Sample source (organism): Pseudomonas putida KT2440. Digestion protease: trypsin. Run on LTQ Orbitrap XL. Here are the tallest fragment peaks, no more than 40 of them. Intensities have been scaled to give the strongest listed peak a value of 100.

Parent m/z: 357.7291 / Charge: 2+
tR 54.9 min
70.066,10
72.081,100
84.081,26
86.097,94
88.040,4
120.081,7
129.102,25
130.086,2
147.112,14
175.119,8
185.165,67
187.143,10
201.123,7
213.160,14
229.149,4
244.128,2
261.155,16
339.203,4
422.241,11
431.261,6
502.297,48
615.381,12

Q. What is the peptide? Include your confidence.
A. VLAGLNK [near certain]

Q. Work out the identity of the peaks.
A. {"72.081": "immonium V", "86.097": "immonium L/I", "185.165": "a2", "502.297": "y5", "84.081": "immonium K-NH3", "129.102": "y1-H2O", "261.155": "y2", "147.112": "y1", "213.160": "b2", "615.381": "y6", "431.261": "y4", "244.128": "y2-NH3", "130.086": "y1-NH3"}

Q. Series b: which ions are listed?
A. b2.

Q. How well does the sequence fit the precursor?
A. Compared with the calculated m/z (357.7291), the error amounts to +0.1 ppm.

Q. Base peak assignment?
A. The annotation at m/z 72.081 is immonium V, which stands for the immonium ion of valine.

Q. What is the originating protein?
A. Malonyl CoA-acyl carrier protein transacylase (fabD, Q88LL7), residues 281 to 287.